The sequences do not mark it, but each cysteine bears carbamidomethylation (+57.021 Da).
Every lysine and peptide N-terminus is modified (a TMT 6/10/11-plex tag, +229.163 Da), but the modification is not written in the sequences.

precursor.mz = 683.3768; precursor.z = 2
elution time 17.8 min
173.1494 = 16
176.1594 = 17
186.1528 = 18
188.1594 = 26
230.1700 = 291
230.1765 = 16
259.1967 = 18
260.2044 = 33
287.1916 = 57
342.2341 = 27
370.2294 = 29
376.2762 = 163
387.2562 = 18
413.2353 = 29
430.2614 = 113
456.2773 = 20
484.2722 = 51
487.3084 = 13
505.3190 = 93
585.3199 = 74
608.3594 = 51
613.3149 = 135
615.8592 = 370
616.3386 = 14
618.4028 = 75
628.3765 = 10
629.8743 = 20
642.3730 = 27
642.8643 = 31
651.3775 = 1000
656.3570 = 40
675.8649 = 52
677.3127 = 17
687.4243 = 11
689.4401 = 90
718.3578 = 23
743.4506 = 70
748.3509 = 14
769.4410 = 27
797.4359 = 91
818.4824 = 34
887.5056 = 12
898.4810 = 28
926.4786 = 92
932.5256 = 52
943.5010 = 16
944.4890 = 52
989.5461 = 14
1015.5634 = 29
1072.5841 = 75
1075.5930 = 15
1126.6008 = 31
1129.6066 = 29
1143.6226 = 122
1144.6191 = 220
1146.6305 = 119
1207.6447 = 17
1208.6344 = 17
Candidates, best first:
1. GM[+15.9949]NEALEK - 90%
Modifications: oxidation on M2
Formula: C52[13C]8H102N12[15N]2O19S
Share of listed intensity explained: 55%
Precursor neutral mass: 1364.739 Da
Peak labels: precursor-64^2 at 651.3775 | cleaved tag at 230.1700 | y1 at 376.2762 | b4-64 at 613.3149 | y2 at 505.3190 | b7-64 at 926.4786 | b6-64 at 797.4359 | y4 at 689.4401 | y3 at 618.4028 | b1 at 287.1916 | y6 at 932.5256 | b3-64 at 484.2722 | y5 at 818.4824 | b2-64 at 370.2294 | y7-64 at 1015.5634 | a1 at 259.1967 | b4 at 677.3127 | b5 at 748.3509 | y2-18 at 487.3084

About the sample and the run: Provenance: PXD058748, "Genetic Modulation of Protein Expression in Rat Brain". organism=Rattus norvegicus. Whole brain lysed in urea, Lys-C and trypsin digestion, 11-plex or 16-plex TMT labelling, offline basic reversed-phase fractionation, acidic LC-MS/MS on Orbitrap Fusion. Protease used: trypsin. Acquired on Orbitrap Fusion with HCD.